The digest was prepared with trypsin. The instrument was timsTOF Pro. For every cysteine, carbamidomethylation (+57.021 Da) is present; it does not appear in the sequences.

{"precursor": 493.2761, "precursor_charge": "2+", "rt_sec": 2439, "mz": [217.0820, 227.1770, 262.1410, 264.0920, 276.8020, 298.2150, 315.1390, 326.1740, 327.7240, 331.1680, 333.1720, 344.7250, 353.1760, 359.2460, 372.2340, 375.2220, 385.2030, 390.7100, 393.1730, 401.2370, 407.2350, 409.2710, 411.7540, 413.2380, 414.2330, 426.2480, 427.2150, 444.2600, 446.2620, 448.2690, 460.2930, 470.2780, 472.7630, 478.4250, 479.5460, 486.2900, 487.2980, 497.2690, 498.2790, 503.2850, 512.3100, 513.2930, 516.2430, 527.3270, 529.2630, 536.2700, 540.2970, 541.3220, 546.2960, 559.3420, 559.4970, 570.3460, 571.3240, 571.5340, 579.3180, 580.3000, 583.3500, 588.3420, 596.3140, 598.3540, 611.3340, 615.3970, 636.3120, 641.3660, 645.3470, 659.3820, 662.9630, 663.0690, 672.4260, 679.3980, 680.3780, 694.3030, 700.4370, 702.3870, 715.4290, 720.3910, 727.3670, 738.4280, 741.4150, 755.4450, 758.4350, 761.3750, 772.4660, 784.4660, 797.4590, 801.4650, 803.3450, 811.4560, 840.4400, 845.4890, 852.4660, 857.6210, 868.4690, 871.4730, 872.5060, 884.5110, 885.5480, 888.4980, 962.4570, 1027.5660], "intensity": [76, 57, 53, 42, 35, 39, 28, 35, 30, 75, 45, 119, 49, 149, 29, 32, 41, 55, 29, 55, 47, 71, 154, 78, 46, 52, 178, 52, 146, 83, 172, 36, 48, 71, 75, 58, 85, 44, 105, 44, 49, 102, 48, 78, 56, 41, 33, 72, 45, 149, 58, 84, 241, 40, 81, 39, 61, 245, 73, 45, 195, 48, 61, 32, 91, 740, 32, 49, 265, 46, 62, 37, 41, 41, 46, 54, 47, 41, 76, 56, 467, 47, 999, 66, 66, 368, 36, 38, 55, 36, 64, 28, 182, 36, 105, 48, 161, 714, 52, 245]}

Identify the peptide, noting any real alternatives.
1) PSELIALDK (99%)

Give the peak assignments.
[(262.1410, "y2"), (375.2220, "y3"), (446.2620, "y4"), (559.3420, "y5"), (672.4260, "y6"), (801.4650, "y7"), (401.2370, "y7^2"), (888.4980, "y8"), (427.2150, "b4"), (540.2970, "b5"), (611.3340, "b6"), (871.4730, "y8-NH3"), (413.2380, "internal IALD")]

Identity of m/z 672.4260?
At m/z 672.4260 the ion is y6, which denotes the last 6 residues (LIALDK), charge 1+.

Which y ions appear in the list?
y2, y3, y4, y5, y6, y7 and y8.